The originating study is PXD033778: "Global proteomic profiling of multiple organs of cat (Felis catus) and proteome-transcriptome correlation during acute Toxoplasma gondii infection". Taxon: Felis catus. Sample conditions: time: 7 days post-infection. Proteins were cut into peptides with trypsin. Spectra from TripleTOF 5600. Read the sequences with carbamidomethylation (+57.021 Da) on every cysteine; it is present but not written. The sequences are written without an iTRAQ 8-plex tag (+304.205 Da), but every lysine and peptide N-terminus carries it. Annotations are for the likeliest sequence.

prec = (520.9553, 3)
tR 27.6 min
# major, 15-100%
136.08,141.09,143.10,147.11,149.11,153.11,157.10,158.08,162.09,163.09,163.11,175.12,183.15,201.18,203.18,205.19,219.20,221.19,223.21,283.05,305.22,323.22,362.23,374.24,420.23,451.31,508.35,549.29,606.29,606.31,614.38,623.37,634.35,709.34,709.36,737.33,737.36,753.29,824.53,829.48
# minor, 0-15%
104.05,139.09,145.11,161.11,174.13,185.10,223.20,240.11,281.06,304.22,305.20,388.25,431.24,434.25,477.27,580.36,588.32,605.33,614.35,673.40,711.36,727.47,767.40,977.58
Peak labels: 451.31 y1 +K, 614.38 y2 +Y, 727.47 y3 +I, 824.53 y4 +P, 420.23 b1 +D, 549.29 b2 +E, 606.31 b3 +G, 737.33 b4 +M, 104.05 immonium M, 136.08 immonium Y, 305.22 intact tag
Sequence: DEGMPIYK, probability 99%
Modifications: only the fixed ones | Calculated monoisotopic mass: 1559.8479 Da | Bonds covered: 7 of 7 | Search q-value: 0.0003 | From protein: DnaJ heat shock protein family (Hsp40) member A4 (DNAJA4, A0ABI7Z2N4) | Organism: Felis catus | Neutral mass: 1559.844 Da | Stretches of unproven order: none